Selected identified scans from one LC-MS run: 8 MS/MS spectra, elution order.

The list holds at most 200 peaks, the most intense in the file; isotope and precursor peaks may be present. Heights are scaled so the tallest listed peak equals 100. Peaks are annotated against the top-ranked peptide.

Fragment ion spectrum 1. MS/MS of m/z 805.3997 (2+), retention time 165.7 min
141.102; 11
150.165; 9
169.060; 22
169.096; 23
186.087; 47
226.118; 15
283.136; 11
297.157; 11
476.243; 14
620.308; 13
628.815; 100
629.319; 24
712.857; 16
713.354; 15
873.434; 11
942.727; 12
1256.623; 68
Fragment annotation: PA-CO internal (141.102), b_2-NH3 (169.060), PA internal (169.096), b_2 (186.087), QP internal (226.118), b_3 (283.136), QPA internal (297.157), y_4 (476.243), y_12-NH3^2 (620.308), y_12^2 (628.815), y_12^2 M+1 (629.319), y_14^2 (712.857), y_14^2 M+1 (713.354), y_8 (873.434), y_12 (1256.623)
Match: GQPAPQASPSNVNTNK, probability 0.90
Chemical formula: C66H108N22O25
Share of listed intensity explained: 95%

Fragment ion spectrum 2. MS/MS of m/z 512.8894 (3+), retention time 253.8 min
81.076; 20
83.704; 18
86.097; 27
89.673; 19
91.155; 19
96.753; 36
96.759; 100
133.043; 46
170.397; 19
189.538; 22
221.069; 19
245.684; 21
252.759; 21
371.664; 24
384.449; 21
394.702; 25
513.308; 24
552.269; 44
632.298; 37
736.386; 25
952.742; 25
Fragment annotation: Imm-L/I (86.097), Imm-C(cam) (133.043), y_6^2 (394.702), y_9^2 (552.269), y_10^2 (632.298)
Match: [Acetyl]-AC[Carbamidomethyl]C[Carbamidomethyl]LSDEAREQR, probability 0.90
Chemical formula: C58H97N21O24S2
Share of listed intensity explained: 29%

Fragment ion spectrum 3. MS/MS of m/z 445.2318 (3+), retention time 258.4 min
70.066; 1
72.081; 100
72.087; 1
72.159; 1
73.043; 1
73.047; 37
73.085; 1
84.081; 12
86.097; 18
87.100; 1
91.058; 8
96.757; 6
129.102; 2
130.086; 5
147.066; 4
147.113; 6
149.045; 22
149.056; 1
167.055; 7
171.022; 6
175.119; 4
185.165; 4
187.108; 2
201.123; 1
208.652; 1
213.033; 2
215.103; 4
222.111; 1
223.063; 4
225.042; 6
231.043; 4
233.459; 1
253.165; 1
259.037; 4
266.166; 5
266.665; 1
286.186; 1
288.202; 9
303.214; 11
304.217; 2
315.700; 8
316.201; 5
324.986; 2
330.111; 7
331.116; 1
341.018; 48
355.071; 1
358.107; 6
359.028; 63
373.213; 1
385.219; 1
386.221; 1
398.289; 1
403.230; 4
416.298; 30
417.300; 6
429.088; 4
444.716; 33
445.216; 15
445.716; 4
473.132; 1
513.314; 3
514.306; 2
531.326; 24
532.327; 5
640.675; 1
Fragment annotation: Imm-V (72.081), Imm-K-NH3 (84.081), Imm-L/I (86.097), Imm-L/I M+1 (87.100), y_1-H2O (129.102), y_1-NH3 (130.086), y_1 (147.113), VD-CO internal (187.108), y_3^2 (208.652), VD internal (215.103), y_4^2 (266.166), y_2-NH3 (286.186), y_2 (303.214), y_2 M+1 (304.217), y_5^2 (315.700), y_5^2 M+1 (316.201), b_3-NH3 (330.111), b_3-NH3 M+1 (331.116), DLR internal (385.219), y_3-H2O (398.289), y_3 (416.298), y_3 M+1 (417.300), y_4-H2O (513.314), y_4 (531.326), y_4 M+1 (532.327)
Match: MTNEEVVDLRK, probability 0.95
Chemical formula: C55H96N16O20S
Share of listed intensity explained: 44%

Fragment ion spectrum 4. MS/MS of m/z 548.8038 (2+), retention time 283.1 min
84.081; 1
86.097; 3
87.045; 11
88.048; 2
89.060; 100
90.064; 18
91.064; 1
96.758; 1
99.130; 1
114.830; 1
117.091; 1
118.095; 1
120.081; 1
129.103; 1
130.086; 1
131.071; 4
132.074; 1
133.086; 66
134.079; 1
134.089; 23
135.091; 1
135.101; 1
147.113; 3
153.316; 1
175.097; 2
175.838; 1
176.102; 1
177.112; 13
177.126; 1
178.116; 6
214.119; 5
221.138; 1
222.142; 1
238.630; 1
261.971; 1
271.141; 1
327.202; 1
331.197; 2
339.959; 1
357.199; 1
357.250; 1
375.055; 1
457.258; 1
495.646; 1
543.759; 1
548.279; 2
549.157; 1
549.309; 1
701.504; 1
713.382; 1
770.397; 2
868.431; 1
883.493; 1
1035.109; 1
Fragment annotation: Imm-K-NH3 (84.081), Imm-L/I (86.097), y_1-H2O (129.103), y_1-NH3 (130.086), y_1 (147.113), b_2 (214.119), b_3 (327.202), y_3 (331.197), y_7^2 (357.199), y_7 (713.382), y_8 (770.397), y_9 (883.493)
Match: VNIGPGIDPSK, probability 0.90
Chemical formula: C48H81N13O16
Share of listed intensity explained: 7%

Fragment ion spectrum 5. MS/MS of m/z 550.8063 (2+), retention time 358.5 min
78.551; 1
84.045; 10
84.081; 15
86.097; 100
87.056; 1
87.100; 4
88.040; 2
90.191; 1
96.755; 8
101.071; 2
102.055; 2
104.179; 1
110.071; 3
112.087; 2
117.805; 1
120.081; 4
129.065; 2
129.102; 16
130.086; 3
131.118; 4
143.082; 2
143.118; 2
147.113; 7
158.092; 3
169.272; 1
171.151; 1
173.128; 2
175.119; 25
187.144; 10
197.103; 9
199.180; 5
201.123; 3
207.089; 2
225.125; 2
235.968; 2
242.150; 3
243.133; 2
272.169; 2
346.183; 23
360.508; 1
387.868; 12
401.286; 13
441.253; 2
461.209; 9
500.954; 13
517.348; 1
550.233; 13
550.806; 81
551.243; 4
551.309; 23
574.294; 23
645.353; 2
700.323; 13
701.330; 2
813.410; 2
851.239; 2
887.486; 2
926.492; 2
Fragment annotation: Imm-E-H2O (84.045), Imm-L/I (86.097), Imm-L/I M+1 (87.100), Imm-D (88.040), Imm-E (102.055), Imm-R-NH3 (112.087), y_1-NH3 (158.092), y_1 (175.119), b_2-NH3 (197.103), IE-H2O internal (225.125), IE internal (243.133), y_3 (401.286), prec^2 (550.806), prec^2 M+1 (551.309), y_5 (645.353), b_6 (700.323), b_6 M+1 (701.330), b_7 (813.410), y_7 (887.486), b_8 (926.492)
Match: GRIEEDLIR, probability 0.95
Chemical formula: C46H81N15O16
Share of listed intensity explained: 59%

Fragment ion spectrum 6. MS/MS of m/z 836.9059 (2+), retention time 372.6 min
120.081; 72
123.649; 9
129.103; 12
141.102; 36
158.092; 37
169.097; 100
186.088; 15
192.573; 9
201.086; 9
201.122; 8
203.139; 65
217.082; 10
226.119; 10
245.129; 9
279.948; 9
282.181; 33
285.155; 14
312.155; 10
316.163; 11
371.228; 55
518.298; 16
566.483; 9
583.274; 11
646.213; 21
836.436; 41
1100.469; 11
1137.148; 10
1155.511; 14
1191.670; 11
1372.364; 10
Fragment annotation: Imm-F (120.081), b_2 (201.086), y_2 (203.139), PAL internal (282.181), PDV internal (312.155), FPA internal (316.163), y_4 (371.228), y_5 (518.298), b_6 (583.274), b_11 (1155.511)
Match: EAAPDVSNELEFPALA, probability 0.90
Chemical formula: C74H113N17O27
Share of listed intensity explained: 43%

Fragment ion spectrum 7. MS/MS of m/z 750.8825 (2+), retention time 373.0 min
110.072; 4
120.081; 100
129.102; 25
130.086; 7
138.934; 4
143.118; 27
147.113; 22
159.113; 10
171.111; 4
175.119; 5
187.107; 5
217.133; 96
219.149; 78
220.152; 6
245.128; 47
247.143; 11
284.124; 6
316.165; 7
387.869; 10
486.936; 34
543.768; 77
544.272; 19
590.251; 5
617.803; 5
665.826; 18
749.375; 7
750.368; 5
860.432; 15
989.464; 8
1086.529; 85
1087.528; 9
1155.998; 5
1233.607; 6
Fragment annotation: Imm-F (120.081), y_1-H2O (129.102), y_1-NH3 (130.086), a_2 (143.118), y_1 (147.113), b_2 (171.111), PF-CO internal (217.133), PF internal (245.128), PEG internal (284.124), y_10^2 (543.768), y_10^2 M+1 (544.272), y_12^2 (665.826), y_8 (860.432), y_9 (989.464), y_10 (1086.529), y_10 M+1 (1087.528), y_11 (1233.607)
Match: AVPFPEGLAEDIDK, probability 0.90
Chemical formula: C68H105N15O23
Share of listed intensity explained: 74%

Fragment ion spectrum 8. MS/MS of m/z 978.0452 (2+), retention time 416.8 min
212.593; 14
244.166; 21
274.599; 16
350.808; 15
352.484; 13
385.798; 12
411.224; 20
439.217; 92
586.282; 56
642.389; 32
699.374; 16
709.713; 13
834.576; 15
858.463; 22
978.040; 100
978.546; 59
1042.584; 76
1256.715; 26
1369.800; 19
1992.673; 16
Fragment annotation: y_2 (244.166), a_4 (411.224), b_4 (439.217), b_5 (586.282), y_5 (642.389), b_6 (699.374), y_7 (858.463), prec^2 (978.040), prec^2 M+1 (978.546), y_9 (1042.584), y_11 (1256.715), y_12 (1369.800)
Match: [Gln->pyro-Glu]-QDVLFLTIALTDIREPK, probability 0.90
Chemical formula: C90H147N21O27
Share of listed intensity explained: 83%

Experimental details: The sample under study is from Trichoplax sp. H2. The protease here was trypsin. The instrument in this experiment was Q Exactive; ions were fragmented by HCD.